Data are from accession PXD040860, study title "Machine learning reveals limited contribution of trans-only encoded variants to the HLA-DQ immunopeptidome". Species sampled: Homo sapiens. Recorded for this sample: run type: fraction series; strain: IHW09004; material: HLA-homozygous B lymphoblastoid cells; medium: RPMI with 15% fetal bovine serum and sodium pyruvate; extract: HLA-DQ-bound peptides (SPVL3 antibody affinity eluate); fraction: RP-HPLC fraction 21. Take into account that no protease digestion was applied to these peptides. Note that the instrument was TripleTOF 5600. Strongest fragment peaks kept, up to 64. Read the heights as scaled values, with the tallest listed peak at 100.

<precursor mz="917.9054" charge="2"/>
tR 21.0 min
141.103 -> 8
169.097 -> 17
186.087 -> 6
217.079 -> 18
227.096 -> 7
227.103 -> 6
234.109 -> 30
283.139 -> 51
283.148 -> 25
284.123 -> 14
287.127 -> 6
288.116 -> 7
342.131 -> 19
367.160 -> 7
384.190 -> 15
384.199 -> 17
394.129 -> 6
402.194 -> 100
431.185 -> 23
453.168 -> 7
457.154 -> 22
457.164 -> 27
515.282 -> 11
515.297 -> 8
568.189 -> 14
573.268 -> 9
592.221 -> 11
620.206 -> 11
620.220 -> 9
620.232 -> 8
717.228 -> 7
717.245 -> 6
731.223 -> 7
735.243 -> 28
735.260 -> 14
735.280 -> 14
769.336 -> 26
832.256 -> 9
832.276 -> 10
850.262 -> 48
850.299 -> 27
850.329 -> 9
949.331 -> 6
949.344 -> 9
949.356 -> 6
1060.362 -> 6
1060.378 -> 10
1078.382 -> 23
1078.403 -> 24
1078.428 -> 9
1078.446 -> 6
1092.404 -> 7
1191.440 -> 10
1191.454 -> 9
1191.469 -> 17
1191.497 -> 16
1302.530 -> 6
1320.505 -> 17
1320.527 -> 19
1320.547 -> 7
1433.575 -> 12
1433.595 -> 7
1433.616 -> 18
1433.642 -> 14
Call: IEPEDDYDDVEIPANT
Confidence: probable, 90%
Mods: none; Calculated monoisotopic mass: 1833.7792 Da; Bonds covered: 5 of 15; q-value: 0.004; Protein match: SLP adapter and CSK-interacting membrane protein (SCIMP, Q6UWF3); Order taken from the database: I1-D9, P13-A14, N15-T16
Ions assigned:
217.08 → y(2)-NH3
234.11 → y(2)
283.14 → int. PAN
288.12 → y(3)-NH3
342.13 → int. PED
384.19 → y(4)-H2O
402.19 → y(4)
457.15 → int. PEDD
515.28 → y(5)
620.22 → int. PEDDY
735.24 → int. PEDDYD
1092.40 → b(9)
1191.47 → b(10)
1320.51 → b(11)
1433.60 → b(12)